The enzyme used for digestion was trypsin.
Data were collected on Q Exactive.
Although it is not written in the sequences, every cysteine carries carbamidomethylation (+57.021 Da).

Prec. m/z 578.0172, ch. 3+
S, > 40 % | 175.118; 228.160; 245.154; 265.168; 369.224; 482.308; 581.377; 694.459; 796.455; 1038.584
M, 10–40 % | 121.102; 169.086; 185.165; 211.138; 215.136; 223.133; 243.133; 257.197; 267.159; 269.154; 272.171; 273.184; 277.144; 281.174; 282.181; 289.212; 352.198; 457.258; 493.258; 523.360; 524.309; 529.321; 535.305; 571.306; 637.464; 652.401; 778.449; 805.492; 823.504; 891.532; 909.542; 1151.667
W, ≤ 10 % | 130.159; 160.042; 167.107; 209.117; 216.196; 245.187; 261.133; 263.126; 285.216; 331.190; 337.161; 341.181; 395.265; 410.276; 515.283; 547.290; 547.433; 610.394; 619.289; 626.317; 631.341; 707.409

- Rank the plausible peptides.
  EGSLKPLAIELVLPPR
Conf.: 99%

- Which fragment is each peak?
  175.118 y1, 243.133 int(IE), 272.171 y2, 282.181 int(PLA), 352.198 y3-NH3, 369.224 y3, 395.265 int(PLAI), 410.276 int(KPLA), 482.308 y4, 515.283 b5, 524.309 int(PLAIE), 581.377 y5, 694.459 y6, 707.409 b7-H2O, 778.449 b8-H2O, 796.455 b8, 805.492 y7-H2O, 823.504 y7, 891.532 b9-H2O, 909.542 b9, 1038.584 b10, 1151.667 b11

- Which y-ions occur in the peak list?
  y1, y2, y3, y4, y5, y6 and y7.

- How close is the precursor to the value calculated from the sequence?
  m/z (calc) = 578.0171; error = +0.2 ppm.

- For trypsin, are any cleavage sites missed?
  Count: 0.

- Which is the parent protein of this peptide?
  Lipoxygenase (LOC112292633, A9U1H4, Physcomitrium patens), residues 524 to 539.